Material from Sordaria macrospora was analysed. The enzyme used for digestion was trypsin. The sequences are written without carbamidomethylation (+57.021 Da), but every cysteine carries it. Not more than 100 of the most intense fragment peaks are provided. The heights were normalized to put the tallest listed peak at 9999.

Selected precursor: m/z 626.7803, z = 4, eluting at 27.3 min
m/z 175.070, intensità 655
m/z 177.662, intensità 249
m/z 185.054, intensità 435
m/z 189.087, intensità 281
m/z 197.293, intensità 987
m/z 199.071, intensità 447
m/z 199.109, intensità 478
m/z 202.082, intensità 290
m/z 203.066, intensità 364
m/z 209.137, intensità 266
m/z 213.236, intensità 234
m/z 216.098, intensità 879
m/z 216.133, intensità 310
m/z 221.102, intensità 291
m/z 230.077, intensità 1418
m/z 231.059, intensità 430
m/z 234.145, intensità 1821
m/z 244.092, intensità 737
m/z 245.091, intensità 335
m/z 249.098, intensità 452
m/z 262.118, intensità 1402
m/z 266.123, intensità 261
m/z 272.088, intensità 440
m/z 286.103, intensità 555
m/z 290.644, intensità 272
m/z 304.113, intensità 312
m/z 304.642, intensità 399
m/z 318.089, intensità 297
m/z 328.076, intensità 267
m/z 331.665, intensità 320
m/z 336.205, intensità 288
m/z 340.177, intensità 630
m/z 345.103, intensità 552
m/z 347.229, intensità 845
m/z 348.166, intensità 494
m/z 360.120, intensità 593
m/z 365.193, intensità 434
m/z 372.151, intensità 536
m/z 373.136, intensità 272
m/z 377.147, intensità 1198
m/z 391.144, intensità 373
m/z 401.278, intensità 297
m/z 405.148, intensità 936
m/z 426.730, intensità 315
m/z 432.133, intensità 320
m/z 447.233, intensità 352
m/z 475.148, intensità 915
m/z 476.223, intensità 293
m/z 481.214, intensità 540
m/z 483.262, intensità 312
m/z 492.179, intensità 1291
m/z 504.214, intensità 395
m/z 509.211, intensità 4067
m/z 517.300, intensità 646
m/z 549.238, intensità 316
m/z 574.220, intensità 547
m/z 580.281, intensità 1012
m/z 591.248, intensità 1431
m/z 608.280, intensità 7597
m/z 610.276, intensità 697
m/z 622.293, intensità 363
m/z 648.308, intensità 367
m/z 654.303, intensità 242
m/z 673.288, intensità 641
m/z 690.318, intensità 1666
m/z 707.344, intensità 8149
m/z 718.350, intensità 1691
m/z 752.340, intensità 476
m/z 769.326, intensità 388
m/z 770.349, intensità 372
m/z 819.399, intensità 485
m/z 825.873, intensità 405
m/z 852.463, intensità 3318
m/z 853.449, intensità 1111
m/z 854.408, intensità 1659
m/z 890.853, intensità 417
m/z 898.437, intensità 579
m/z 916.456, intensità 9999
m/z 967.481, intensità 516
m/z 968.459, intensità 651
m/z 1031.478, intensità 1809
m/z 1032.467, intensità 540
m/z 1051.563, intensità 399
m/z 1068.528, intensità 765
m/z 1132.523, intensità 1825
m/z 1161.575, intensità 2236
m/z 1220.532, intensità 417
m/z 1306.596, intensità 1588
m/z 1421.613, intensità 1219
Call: NEQHVVFNDDSSTDPTHSM[Oxidation]LSK, probability 99%
Modified residues: oxidation on M19; Formula: C103H158N30O41S; Calculated mass: 2503.0921 Da; Cleavages seen: 17 of 21; From protein: Uncharacterized protein (SMACR_02856, A0A8S8ZPR3); Protein positions: 442-463; Organism: Sordaria macrospora; Observed mass: 2503.092 Da
Peak assignments: int SS (175.070); int DS-H2O (185.054); int ST (189.087); int PT (199.109); int ND-CO (202.082); int DS (203.066); a2 (216.098); y2-H2O (216.133); int ND (230.077); int DD (231.059); y2 (234.145); b2 (244.092); int FN (262.118); int QH (266.123); int STD-H2O (286.103); int STD (304.113); b5^2+ (304.642); int DDS (318.089); int HVV (336.205); int NDD (345.103); y3 (347.229); int QHV (365.193); b3 (372.151); int FND (377.147); int DSST (391.144); int NDDS (432.133); b8-NH3^2+ (476.223); a4 (481.214); b4-NH3 (492.179); b4 (509.211); y5-CH4SO (517.300); a5 (580.281); b5-NH3 (591.248); b5 (608.280); y11^2+ (610.276); b6-NH3 (690.318); b6 (707.344); y6 (718.350); y7 (819.399); b7 (854.408); y16-NH3^2+ (890.853); y8-H2O (898.437); y8 (916.456); y9-CH4SO (967.481); b8 (968.459); y9 (1031.478); y10-CH4SO (1068.528); y10 (1132.523); y12 (1306.596); y13 (1421.613)